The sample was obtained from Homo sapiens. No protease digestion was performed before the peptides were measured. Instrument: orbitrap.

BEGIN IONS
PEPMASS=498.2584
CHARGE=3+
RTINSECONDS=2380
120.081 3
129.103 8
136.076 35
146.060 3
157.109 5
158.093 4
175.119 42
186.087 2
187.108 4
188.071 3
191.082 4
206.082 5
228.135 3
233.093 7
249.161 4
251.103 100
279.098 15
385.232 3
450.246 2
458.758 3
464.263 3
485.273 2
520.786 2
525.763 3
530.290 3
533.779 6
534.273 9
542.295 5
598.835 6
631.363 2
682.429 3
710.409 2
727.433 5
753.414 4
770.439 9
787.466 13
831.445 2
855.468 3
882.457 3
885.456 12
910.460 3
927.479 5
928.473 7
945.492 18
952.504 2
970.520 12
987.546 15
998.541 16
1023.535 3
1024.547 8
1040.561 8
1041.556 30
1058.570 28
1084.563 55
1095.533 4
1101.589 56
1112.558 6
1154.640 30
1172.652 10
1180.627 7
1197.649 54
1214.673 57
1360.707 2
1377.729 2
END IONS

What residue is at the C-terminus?
The residue is arginine (R).

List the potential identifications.
DYLNAESRVNRR
Confidence: 99%

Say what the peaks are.
m/z 136.076: immonium Y
m/z 157.109: y1-H2O
m/z 158.093: y1-NH3
m/z 175.119: y1
m/z 186.087: NA internal
m/z 228.135: LN internal
m/z 251.103: a2
m/z 279.098: b2
m/z 385.232: y6-H2O²⁺
m/z 450.246: y7-NH3²⁺
m/z 458.758: y7²⁺
m/z 485.273: y8-H2O²⁺
m/z 542.295: y9-H2O²⁺
m/z 598.835: y10-H2O²⁺
m/z 770.439: y6-NH3
m/z 787.466: y6
m/z 970.520: y8-NH3
m/z 987.546: y8
m/z 1084.563: y9-NH3
m/z 1101.589: y9
m/z 1197.649: y10-NH3
m/z 1214.673: y10
m/z 1360.707: y11-NH3
m/z 1377.729: y11

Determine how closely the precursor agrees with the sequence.
Calculated m/z 498.2587 implies an error of -0.6 ppm.

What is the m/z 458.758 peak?
The identity of the m/z 458.758 peak is y7²⁺: the last 7 residues (ESRVNRR), charge 2+.

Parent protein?
Septin-7 (SEPTIN7, Q16181), residues 140 to 151.

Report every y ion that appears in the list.
y1, y6, y7, y8, y9, y10 and y11.